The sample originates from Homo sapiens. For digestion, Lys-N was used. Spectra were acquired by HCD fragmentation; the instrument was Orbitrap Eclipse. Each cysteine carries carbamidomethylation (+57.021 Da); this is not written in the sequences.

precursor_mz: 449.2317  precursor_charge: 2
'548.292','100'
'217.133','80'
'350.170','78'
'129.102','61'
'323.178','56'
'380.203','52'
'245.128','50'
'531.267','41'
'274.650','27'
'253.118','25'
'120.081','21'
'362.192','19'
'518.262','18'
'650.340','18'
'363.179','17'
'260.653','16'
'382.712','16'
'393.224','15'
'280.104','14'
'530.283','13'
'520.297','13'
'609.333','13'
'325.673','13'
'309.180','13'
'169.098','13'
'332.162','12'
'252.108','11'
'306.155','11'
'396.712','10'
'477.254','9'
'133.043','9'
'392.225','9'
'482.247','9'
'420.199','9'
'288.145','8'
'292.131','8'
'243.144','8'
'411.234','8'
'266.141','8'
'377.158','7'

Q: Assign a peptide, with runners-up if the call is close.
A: KNHPAPFS - 99%

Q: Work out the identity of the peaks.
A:
- imm. F, 120.081
- int(PA), 169.098
- int(PF-CO), 217.133
- b2, 243.144
- int(PF), 245.128
- int(NH), 252.108
- y2, 253.118
- b5-NH3++, 266.141
- b5++, 274.650
- int(HPA), 306.155
- b6++, 323.178
- y3-H2O, 332.162
- y3, 350.170
- b3-H2O, 362.192
- b3-NH3, 363.179
- b3, 380.203
- b7++, 396.712
- int(NHPA), 420.199
- b4, 477.254
- y5, 518.262
- a5, 520.297
- b5-H2O, 530.283
- b5-NH3, 531.267
- b5, 548.292

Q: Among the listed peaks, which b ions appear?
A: b2, b3, b4, b5, b6 and b7.